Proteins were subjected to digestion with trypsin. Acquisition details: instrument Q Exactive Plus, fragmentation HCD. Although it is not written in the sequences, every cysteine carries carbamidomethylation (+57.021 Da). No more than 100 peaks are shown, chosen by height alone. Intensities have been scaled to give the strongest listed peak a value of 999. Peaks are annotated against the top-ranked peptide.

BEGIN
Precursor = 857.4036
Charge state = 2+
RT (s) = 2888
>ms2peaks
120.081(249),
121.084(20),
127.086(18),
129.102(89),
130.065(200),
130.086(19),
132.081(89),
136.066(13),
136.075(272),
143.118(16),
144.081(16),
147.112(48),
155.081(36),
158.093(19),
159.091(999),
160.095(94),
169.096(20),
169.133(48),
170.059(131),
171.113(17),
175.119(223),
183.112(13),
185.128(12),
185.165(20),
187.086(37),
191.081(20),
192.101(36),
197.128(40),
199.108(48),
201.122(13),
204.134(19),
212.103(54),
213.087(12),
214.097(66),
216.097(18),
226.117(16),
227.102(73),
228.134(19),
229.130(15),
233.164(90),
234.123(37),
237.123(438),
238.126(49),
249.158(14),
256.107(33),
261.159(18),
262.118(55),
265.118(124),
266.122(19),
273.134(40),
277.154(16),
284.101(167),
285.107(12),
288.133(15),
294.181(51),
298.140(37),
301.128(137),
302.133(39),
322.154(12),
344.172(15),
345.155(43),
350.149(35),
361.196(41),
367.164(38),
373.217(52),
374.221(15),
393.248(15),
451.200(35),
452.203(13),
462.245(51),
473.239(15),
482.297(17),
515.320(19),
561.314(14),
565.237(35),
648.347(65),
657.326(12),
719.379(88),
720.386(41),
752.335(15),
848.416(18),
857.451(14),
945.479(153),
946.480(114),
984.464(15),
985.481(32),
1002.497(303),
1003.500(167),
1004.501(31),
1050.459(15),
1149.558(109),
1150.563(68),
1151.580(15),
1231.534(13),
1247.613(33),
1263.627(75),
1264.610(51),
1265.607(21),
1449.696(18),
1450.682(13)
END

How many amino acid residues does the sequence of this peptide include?
A total of 14 residues.

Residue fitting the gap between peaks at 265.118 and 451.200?
Gap: 186.082 | Match: tryptophan (W) | Residue mass: 186.079

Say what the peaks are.
175.119 = y1 +R, 361.196 = y2 +W, 462.245 = y3 +T, 561.314 = y4 +V, 648.347 = y5 +S, 719.379 = y6 +A, 848.416 = y7 +E, 945.479 = y8 +P, 473.239 = y8 2+, 1002.497 = y9 +G, 1149.558 = y10 +F, 1263.627 = y11 +N, 1449.696 = y12 +W, 265.118 = b2 +TY, 451.200 = b3 +W, 565.237 = b4 +N, 158.093 = y1-NH3, 344.172 = y2-NH3, 985.481 = y9-NH3, 237.123 = a2, 127.086 = internal GP-CO, 155.081 = internal GP, 183.112 = internal VT-H2O, 199.108 = internal PE-CO, 201.122 = internal VT, 227.102 = internal PE, 234.123 = internal NF-CO, 262.118 = internal NF, 273.134 = internal WN-CO, 288.133 = internal TW, 298.140 = internal PEA, 301.128 = internal WN, 322.154 = internal YW-CO, 350.149 = internal YW, 120.081 = immonium F, 136.075 = immonium Y, 159.091 = immonium W, 121.084 = immonium F isotope, 160.095 = immonium W isotope, 238.126 = a2 isotope, 266.122 = b2 isotope, 302.133 = internal WN isotope, 452.203 = b3 isotope, 720.386 = y6 isotope, 946.480 = y8 isotope, 1003.500 = y9 isotope, 1004.501 = y9 2nd isotope, 1150.563 = y10 isotope

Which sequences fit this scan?
TYWNFGPEASVTWR - 0.99

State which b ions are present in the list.
b2, b3 and b4.

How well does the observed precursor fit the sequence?
Using the theoretical m/z of 857.4046, one obtains an error of -1.2 ppm.

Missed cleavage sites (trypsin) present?
Missed sites: 0.

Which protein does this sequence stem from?
Exported heme receptor protein (LMG27198_28650, A0A9W6GVU5, Methylocystis echinoides), residues 523 to 536.